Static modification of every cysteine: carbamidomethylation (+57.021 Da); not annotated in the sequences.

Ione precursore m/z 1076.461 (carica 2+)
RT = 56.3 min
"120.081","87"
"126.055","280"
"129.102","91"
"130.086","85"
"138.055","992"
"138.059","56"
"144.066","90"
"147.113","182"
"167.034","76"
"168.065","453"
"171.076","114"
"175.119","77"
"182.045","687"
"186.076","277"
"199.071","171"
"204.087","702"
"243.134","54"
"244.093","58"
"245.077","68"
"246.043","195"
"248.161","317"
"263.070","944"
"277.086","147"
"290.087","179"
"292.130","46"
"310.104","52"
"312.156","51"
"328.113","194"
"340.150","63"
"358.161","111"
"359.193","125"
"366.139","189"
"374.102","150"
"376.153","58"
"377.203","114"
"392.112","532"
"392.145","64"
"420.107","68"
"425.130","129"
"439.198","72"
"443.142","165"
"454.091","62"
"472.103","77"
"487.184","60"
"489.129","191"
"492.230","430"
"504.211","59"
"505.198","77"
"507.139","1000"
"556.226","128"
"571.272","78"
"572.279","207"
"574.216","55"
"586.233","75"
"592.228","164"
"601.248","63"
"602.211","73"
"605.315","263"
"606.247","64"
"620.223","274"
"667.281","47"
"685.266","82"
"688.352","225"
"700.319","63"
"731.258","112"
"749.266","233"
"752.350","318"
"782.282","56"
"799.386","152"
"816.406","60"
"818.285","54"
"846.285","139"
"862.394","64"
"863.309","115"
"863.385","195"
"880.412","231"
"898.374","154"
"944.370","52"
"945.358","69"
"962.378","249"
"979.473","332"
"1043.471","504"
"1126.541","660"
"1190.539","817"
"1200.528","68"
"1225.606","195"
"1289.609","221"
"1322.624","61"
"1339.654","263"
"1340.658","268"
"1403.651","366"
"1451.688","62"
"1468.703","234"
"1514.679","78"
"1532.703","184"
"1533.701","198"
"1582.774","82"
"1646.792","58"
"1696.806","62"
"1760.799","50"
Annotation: 147.113 y1 +K, 248.161 y2 +T, 377.203 y3 +E, 492.230 y4 +D, 605.315 y5 +I, 752.350 y6 +M(ox), 880.412 y7 +Q, 1043.471 y8 +Y, 1190.539 y9 +F, 1289.609 y10 +V, 1403.651 y11 +N, 1532.703 y12 +E, 1760.799 y14 +DL, 263.070 b2 +DM(ox), 392.112 b3 +E, 507.139 b4 +D, 620.223 b5 +L, 749.266 b6 +E, 863.309 b7 +N, 962.378 b8 +V, 129.102 y1-H2O, 130.086 y1-NH3, 359.193 y3-H2O, 688.352 y6-CH4SO, 816.406 y7-CH4SO, 862.394 y7-H2O, 863.385 y7-NH3, 979.473 y8-CH4SO, 1126.541 y9-CH4SO, 1225.606 y10-CH4SO, 1339.654 y11-CH4SO, 1468.703 y12-CH4SO, 1514.679 y12-H2O, 1696.806 y14-CH4SO, 199.071 b2-CH4SO, 328.113 b3-CH4SO, 374.102 b3-H2O, 443.142 b4-CH4SO, 489.129 b4-H2O, 556.226 b5-CH4SO, 602.211 b5-H2O, 685.266 b6-CH4SO, 731.258 b6-H2O, 846.285 b7-NH3, 898.374 b8-CH4SO, 944.370 b8-H2O, 945.358 b8-NH3, 592.228 a5, 243.134 internal-LE, 244.093 internal-EN, 245.077 internal-ED, 277.086 internal-M(ox)E, 292.130 internal-YQ, 340.150 internal-EDL-H2O, 358.161 internal-EDL, 376.153 internal-M(ox)ID, 439.198 internal-FYQ, 504.211 internal-QM(ox)ID, 505.198 internal-M(ox)EDL, 586.233 internal-FYQM(ox), 120.081 immonium F, 1340.658 y11-CH4SO+i, 1533.701 y12+i
Putative IDs: {"DM(ox)EDLENVFYQM(ox)IDETK": "99%"}
PTMs: oxidation on M2 and oxidation on M12
Bonds covered: 15 of 16
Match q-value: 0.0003
Precursor neutral mass: 2150.907 Da
Residues whose order the peaks leave open: D1-M2

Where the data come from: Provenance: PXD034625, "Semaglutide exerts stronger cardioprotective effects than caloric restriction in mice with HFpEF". The sample material stems from Mus musculus. Proteins from plasma digested with trypsin, peptides fractionated offline (Dionex Ultimate 3000), separated by Easy-nLC 1200 and measured on Orbitrap Exploris 480 or Q Exactive HF; DDA library runs, DIA for samples. The sample: material: blood plasma. Proteins were digested with trypsin. Fragmentation = HCD.